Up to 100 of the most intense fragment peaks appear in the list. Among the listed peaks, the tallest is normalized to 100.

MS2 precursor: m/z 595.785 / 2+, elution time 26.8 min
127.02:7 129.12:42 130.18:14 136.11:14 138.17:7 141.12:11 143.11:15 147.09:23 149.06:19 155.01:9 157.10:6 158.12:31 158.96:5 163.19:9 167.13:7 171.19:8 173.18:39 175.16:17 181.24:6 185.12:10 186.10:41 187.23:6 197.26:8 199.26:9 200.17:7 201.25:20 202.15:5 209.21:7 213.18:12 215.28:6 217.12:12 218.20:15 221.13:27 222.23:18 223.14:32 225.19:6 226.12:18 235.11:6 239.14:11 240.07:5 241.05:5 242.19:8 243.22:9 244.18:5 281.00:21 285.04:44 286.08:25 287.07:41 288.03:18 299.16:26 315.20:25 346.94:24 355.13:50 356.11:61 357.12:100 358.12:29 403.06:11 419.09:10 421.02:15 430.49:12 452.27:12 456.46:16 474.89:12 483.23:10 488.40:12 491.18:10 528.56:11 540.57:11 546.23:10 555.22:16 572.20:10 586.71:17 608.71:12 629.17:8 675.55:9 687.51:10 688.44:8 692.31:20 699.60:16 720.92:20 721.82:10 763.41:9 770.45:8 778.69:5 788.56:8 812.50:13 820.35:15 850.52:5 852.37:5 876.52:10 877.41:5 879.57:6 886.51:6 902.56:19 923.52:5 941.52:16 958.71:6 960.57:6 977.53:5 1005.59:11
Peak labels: [(129.12, "y1-H2O"), (147.09, "y1"), (158.12, "a2"), (186.10, "b2"), (243.22, "y2-H2O"), (287.07, "a3"), (315.20, "b3"), (346.94, "y5 2+"), (555.22, "y4"), (586.71, "prec-H2O 2+"), (692.31, "y5"), (763.41, "y6"), (876.52, "y7"), (877.41, "y7 iso1"), (1005.59, "y8")]
Peptide: NAEIAHM(ox)FNK [99%]
Formula: C51H79N15O16S
Monoisotopic mass: 1189.5550 Da
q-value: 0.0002
Protein: Dihydrolipoyl dehydrogenase (lpd, I7FX95)
Residues whose order the peaks leave open: N1-A2, M7-N9

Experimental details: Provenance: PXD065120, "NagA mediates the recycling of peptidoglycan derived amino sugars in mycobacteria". The biological source of the sample is Mycolicibacterium smegmatis. The sample was digested using trypsin. MS used: Orbitrap Fusion. Fragment masses are of low resolution, good to about 0.5 m/z.